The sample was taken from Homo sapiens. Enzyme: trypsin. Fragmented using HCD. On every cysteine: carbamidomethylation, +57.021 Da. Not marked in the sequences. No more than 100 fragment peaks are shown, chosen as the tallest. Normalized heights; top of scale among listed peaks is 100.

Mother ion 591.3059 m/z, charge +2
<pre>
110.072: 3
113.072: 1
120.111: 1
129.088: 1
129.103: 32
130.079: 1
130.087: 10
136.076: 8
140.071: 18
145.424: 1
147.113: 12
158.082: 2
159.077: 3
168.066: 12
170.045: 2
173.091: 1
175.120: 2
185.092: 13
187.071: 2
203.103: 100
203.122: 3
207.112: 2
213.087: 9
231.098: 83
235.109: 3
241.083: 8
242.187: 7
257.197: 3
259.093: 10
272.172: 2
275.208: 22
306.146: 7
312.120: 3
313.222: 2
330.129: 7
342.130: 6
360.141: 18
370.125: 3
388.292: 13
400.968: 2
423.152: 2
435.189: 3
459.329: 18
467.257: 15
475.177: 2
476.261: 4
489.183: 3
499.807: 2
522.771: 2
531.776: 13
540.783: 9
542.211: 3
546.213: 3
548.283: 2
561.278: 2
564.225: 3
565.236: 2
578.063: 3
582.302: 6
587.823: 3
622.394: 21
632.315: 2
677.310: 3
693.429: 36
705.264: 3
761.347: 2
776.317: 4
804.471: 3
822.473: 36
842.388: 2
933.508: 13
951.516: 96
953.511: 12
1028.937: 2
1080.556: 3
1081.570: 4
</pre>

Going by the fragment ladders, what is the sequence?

The neutral mass calculated from the precursor m/z 591.3059 and charge 2+ is 1180.597 Da.

y series (read from the C-terminus; start 19.018, water plus a proton):
y1 147.113: +128.095 = K
y2 275.208: +128.095 = K
y3 388.292: +113.084 = L/I
y4 459.329: +71.037 = A
y5 622.394: +163.065 = Y
y6 693.429: +71.035 = A
y7 822.473: +129.044 = E
y8 951.516: +129.043 = E
y9 1080.556: +129.040 = E
Delta mass, final y ion to intact peptide (MH+): 101.05 = T

b series from the N-terminal end, starting value H+ (1.007):
b2 231.098: +230.091 = a mass that would fit E + T, or M + V
b3 360.141: +129.043 = E
b4 489.183: +129.042 = E

For the matched peptide, TEEEAYALKK, the calculated mass is 1180.598 Da. The mass differences alone cannot distinguish L from I.

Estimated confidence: 99%
Peaks accounted for: a2 (203.103), y8 (951.516), b2 (231.098), y7 (822.473), y6 (693.429), y1-H2O (129.103), y2 (275.208), y5 (622.394), b3 (360.141), y4 (459.329), y8-H2O 2+ (467.257), y3 (388.292), y9-H2O 2+ (531.776), y8-H2O (933.508), y1 (147.113), y1-NH3 (130.087), int(EE) (259.093), y9 2+ (540.783), b2-H2O (213.087), Imm-Y (136.076), int(EE-H2O) (241.083), int(AYA) (306.146), int(LK) (242.187), int(EEA) (330.129), p-H2O 2+ (582.302), b3-H2O (342.130), b7-H2O (776.317), y8 2+ (476.261), int(EAYA) (435.189), b4 (489.183), y9 (1080.556), int(AY) (235.109), int(EEA-H2O) (312.120), b5-H2O (542.211), y2-H2O (257.197), int(ALK) (313.222), int(AY-CO) (207.112)